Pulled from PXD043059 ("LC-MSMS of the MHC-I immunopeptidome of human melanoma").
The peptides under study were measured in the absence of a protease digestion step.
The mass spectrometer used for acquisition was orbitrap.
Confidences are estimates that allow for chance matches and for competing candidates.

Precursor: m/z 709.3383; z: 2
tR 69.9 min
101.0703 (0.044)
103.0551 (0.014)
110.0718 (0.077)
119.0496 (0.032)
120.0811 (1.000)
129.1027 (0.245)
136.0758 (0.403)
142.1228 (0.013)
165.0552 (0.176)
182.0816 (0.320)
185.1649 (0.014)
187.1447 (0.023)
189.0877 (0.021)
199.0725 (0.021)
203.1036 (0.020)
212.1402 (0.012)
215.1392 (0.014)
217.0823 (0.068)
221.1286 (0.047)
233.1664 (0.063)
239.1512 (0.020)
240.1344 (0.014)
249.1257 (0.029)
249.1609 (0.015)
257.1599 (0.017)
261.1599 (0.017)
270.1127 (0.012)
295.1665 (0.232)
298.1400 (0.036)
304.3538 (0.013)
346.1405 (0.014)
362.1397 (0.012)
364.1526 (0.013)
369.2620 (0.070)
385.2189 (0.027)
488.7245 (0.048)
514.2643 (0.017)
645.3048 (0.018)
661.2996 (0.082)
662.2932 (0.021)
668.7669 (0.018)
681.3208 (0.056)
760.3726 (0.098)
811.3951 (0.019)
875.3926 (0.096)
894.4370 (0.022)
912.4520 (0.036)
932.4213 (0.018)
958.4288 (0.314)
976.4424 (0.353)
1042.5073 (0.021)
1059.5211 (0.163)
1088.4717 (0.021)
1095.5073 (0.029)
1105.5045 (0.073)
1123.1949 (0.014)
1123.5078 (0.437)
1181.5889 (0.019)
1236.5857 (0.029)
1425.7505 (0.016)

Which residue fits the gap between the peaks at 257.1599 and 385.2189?
Delta = 128.0590; match: glutamine (Q) (residue mass 128.0586).

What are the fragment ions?
- y1, 182.0816
- y2, 295.1665
- b2, 257.1599
- b3, 385.2189
- b4, 514.2643
- b5, 661.2996
- b6, 760.3726
- b7, 875.3926
- b8, 976.4424
- b8 2+, 488.7245
- b9, 1123.5078
- b10, 1236.5857
- b2-H2O, 239.1512
- b2-NH3, 240.1344
- b7-CH4SO, 811.3951
- b8-H2O, 958.4288
- b9-H2O, 1105.5045
- DT-CO internal, 189.0877
- DT-H2O internal, 199.0725
- DT internal, 217.0823
- TF-CO internal, 221.1286
- FL-CO internal, 233.1664
- TF internal, 249.1257
- FL internal, 261.1599
- DTF-H2O internal, 346.1405
- M[Oxidation]VD internal, 362.1397
- DTF internal, 364.1526
- imm(Q), 101.0703
- imm(F), 120.0811
- imm(Y), 136.0758

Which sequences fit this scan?
KQQEM[Oxidation]VDTFLY, probability 99%

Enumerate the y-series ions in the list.
y1 and y2.